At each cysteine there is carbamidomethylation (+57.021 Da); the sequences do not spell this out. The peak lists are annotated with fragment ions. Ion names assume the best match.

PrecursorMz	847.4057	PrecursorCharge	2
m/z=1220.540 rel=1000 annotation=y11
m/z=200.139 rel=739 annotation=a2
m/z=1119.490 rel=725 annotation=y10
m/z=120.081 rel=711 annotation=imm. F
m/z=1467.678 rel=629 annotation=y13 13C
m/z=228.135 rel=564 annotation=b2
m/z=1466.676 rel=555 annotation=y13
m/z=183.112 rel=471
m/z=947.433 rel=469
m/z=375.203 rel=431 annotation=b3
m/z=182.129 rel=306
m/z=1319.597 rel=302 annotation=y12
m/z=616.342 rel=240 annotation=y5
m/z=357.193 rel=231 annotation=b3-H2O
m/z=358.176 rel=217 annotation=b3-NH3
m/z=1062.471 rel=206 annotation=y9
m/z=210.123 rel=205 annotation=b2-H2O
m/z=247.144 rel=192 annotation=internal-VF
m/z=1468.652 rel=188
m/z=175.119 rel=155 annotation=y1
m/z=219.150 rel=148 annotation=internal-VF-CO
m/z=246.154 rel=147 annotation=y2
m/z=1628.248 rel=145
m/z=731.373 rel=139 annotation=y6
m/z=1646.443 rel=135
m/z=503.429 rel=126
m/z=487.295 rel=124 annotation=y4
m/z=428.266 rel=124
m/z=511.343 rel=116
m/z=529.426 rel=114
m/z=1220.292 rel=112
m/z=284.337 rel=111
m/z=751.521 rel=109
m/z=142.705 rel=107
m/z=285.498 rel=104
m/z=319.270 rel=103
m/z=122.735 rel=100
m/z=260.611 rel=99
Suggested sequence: QVFVTGDTDDEQLAR, probability 0.99
PTMs: none | Elemental formula: C71H112N20O28 | Error: +0.8 ppm | Explained intensity: 72% | Measured neutral mass: 1692.797 Da | Order not fixed by the main ion series: Q1-V2, D7-D9, Q12-L13

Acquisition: Proteolysis: trypsin. Instrument used: Q Exactive. Fragmentation used: HCD.